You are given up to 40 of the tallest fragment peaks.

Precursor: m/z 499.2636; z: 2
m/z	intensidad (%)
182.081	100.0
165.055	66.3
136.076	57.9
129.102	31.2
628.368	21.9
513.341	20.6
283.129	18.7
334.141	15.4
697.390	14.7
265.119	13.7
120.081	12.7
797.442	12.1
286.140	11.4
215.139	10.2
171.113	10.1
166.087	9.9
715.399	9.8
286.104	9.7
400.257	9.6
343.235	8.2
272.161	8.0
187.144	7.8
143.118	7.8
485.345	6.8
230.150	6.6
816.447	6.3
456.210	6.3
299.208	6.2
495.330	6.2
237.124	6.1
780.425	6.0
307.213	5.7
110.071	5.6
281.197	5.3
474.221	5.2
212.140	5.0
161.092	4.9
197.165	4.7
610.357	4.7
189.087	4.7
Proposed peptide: KTIGLDSTY - high, 99%
Modifications: none | Matched intensity: 64% | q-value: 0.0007 | Neutral mass: 996.513 Da | Order not shown by the fragments: K1-T2
Fragment ions:
136.076 immonium Y
143.118 int(IG-28)
161.092 int(ST-28)
171.113 int(IG)
182.081 y1
187.144 int(TI-28)
189.087 int(ST)
212.140 b2-18
215.139 int(TI)
230.150 b2
265.119 y2-18
272.161 int(TIG)
283.129 y2
286.140 int(GLD)
343.235 b3
400.257 b4
485.345 a5
495.330 b5-18
513.341 b5
610.357 b6-18
628.368 b6
697.390 b7-18
715.399 b7
816.447 b8

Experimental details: Species of origin: Caenorhabditis elegans. Conditions of this sample: strain: syp-4::ha(ie29); gfp::cosa-1(meIs8); genotype: HA-tagged SYP-4, GFP-tagged COSA-1; material: meiotic nuclei from germline; time: young adult (48 hours after L1); medium: peptone-enriched nematode growth medium with E. coli OP50; treatment: bait: anti-HA antibody (SYP-4::HA); extract: anti-HA immunoprecipitation, in-gel digestion. The enzyme used for digestion was chymotrypsin.